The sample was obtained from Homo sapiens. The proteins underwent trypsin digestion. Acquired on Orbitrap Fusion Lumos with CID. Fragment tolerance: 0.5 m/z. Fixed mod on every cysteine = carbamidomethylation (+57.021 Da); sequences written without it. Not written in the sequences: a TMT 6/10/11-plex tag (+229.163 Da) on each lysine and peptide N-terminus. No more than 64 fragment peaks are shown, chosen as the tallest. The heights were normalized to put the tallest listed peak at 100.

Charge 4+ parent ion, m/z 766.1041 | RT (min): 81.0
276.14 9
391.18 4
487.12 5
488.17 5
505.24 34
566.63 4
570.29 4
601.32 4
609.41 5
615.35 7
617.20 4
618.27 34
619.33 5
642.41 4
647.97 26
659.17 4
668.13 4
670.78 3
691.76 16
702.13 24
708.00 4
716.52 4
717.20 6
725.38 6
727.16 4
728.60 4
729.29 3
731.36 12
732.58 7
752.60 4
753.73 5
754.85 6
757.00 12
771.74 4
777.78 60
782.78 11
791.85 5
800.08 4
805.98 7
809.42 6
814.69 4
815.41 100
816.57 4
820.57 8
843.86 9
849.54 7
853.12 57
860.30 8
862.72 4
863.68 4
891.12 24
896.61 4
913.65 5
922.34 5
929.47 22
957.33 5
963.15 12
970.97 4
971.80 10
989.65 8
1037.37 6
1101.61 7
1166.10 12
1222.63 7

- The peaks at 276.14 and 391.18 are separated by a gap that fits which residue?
  Delta = 115.04; match: aspartate (D) (residue mass 115.03).

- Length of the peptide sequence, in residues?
  Residues: 21.

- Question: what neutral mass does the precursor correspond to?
  Neutral mass = 4 × (m/z − 1.00728) = 3060.387 Da.

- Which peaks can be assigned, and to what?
  y2 +TR: 276.14
y3 +D: 391.18
y4 +N: 505.24
y5 +L: 618.27
y6 +L: 731.36
y7 +E: 860.30
b7++: 670.78
b9++ +IE: 791.85
b10++ +D: 849.54
b12++ +ED: 971.80
b12+++: 647.97
b13+++ +M: 691.76
b14++ +E: 1101.61
b15++ +E: 1166.10
b15+++: 777.78
b16++ +L: 1222.63
b16+++: 815.41
b17+++ +L: 853.12
b18+++ +N: 891.12
b19+++ +D: 929.47
b12-H3PO4++: 922.34
b14-H3PO4+++: 702.13
b17-H3PO4+++: 820.57
b16-H3PO4+++ or b9-H2O++: 782.78
b20+++ or b12-NH3++: 963.15
y5 iso1: 619.33

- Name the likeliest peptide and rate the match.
  KREEGS[Phospho]DIEDEDMEELLNDTR
Match confidence: 99%

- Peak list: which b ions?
  b7, b9, b10, b12, b13, b14, b15, b16, b17, b18 and b19.